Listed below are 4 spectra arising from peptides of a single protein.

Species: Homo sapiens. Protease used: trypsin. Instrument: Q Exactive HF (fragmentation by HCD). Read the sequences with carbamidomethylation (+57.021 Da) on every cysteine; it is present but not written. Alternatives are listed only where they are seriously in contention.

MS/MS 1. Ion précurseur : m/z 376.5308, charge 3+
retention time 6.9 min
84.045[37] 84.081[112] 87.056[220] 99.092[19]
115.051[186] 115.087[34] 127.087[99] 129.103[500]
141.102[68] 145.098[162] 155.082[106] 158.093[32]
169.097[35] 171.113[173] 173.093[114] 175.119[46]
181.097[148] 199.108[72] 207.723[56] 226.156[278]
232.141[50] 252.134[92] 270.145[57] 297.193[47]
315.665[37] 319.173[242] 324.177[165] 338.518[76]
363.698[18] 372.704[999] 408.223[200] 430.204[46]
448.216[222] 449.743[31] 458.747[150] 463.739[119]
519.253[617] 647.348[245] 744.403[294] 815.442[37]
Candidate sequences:
1. GGPTAPKAESGR: 0.99
Ion assignments: 84.045 = immonium E-H2O, 84.081 = immonium K-NH3, 87.056 = a2, 115.051 = b2, 127.087 = GP-CO internal, 141.102 = AP-CO internal, 145.098 = TA-CO internal, 155.082 = GP internal, 158.093 = y1-NH3, 169.097 = AP internal, 171.113 = PT-CO internal, 173.093 = TA internal, 175.119 = y1, 181.097 = PT-H2O internal, 199.108 = PT internal, 226.156 = PK internal, 232.141 = y2, 252.134 = PTA-H2O internal, 270.145 = PTA internal, 297.193 = APK internal, 315.665 = y6-NH3(2+), 319.173 = y3, 324.177 = y6(2+), 338.518 = y10(3+), 363.698 = y7-H2O(2+), 372.704 = y7(2+), 408.223 = y8(2+), 430.204 = y4-H2O, 448.216 = y4, 449.743 = y9-H2O(2+), 458.747 = y9(2+), 519.253 = y5, 647.348 = y6, 744.403 = y7, 815.442 = y8

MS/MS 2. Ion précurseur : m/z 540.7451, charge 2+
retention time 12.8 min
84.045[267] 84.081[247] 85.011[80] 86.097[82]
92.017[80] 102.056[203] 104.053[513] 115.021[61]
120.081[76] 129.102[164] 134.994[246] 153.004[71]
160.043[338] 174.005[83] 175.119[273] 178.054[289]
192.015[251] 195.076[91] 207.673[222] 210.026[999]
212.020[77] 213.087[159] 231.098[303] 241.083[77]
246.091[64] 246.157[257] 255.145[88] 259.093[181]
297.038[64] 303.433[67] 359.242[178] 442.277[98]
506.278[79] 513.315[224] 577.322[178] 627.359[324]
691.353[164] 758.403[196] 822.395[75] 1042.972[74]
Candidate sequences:
1. EEMNAM(+15.99)LAR: 0.99
Ion assignments: 84.045 = immonium E-H2O, 86.097 = immonium L/I, 102.056 = a1, 104.053 = immonium M, 175.119 = y1, 231.098 = a2, 241.083 = b2-H2O, 246.157 = y2, 259.093 = b2, 359.242 = y3, 442.277 = y4-CH4SO, 506.278 = y4, 513.315 = y5-CH4SO, 577.322 = y5, 627.359 = y6-CH4SO, 691.353 = y6, 758.403 = y7-CH4SO, 822.395 = y7

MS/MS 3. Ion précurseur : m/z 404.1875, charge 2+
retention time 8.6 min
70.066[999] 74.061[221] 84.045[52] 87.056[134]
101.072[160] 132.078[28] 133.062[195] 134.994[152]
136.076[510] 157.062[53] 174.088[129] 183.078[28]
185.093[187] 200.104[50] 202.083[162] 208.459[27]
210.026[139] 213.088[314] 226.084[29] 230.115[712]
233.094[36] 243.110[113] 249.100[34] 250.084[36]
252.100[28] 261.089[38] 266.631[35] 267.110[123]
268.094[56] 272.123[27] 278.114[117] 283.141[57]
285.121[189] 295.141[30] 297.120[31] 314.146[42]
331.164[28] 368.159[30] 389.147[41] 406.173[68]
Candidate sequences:
1. YNQATPN: 0.98
Ion assignments: 70.066 = immonium P, 74.061 = immonium T, 84.045 = immonium Q-NH3, 87.056 = immonium N, 101.072 = immonium Q, 133.062 = y1, 136.076 = immonium Y, 200.104 = QA internal, 213.088 = y2-NH3, 230.115 = y2, 243.110 = NQ internal, 261.089 = b2-NH3, 278.114 = b2, 314.146 = NQA internal, 331.164 = y3, 389.147 = b3-NH3, 406.173 = b3

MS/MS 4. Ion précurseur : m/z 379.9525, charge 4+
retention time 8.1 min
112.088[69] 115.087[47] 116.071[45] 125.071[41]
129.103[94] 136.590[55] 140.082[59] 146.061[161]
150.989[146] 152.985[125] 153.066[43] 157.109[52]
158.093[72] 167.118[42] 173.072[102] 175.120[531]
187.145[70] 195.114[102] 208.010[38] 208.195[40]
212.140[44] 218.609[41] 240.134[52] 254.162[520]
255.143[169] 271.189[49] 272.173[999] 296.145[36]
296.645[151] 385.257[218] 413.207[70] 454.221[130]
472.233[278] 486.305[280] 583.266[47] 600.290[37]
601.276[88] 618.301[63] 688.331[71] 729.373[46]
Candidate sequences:
1. RPW(+31.99)EKNSTTLPR: 0.85
Ion assignments: 112.088 = immonium R-NH3, 136.590 = y2(2+), 157.109 = y1-H2O, 158.093 = y1-NH3, 175.120 = y1, 254.162 = b2, 255.143 = y2-NH3, 272.173 = y2, 385.257 = y3, 413.207 = b6-H2O(2+), 454.221 = b3-H2O, 472.233 = b3, 486.305 = y4, 583.266 = b4-H2O, 601.276 = b4, 729.373 = b5

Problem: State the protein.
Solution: Vasodilator-stimulated phosphoprotein (VASP, P50552).

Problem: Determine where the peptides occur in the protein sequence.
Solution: YNQATPN (72-78), GGPTAPKAESGR (246-257), EEMNAMLAR (265-273), RPWEKNSTTLPR (308-319).

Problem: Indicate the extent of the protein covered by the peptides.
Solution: Covered residues: 40/380 (11%).